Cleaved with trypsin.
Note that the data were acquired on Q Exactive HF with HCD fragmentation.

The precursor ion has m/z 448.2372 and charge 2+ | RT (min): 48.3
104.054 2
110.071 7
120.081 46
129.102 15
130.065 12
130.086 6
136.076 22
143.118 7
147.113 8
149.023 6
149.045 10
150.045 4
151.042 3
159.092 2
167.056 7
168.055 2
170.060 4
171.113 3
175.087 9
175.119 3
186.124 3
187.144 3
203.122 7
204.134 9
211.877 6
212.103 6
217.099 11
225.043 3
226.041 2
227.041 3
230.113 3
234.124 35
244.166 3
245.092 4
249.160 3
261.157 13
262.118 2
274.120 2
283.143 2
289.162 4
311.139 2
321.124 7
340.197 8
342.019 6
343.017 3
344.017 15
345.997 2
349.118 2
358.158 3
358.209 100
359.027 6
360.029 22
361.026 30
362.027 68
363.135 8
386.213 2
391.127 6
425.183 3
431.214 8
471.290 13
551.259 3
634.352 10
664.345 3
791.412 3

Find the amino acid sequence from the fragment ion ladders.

Precursor m/z 448.2372, charge 2+, neutral mass 894.460 Da.

y ladder (C-terminus first), start = water + proton (19.018):
y1 147.113: +128.095 = K
y2 204.134: +57.021 = G
y3 261.157: +57.023 = G
y4 358.209: +97.052 = P
y5 471.290: +113.081 = L/I
y6 634.352: +163.062 = Y
Going from the last y ion to the whole peptide (MH+): 261.12 = perhaps F + N (order unknown)

The b series goes from the N-terminus, and its starting value is a proton (1.007):
b2 262.118: +261.111 = perhaps F + N (order unknown)
b3 425.183: +163.065 = Y

Combined: <gap 261.111>YLPGGK. These steps give only the mass of each gap. Read L as L or I.

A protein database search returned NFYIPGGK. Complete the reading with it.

NF weighs 261.111, for the gap of 261.111.
The peptide's calculated mass is 894.460 Da.

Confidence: 99%
Peak labels: 147.11 y1, 204.13 y2, 261.16 y3, 358.21 y4, 471.29 y5, 634.35 y6, 262.12 b2, 425.18 b3, 129.10 y1-H2O, 130.09 y1-NH3, 186.12 y2-H2O, 340.20 y4-H2O, 245.09 b2-NH3, 234.12 a2, 212.10 PGG internal, 283.14 FY-CO internal, 311.14 FY internal, 120.08 F immonium, 136.08 Y immonium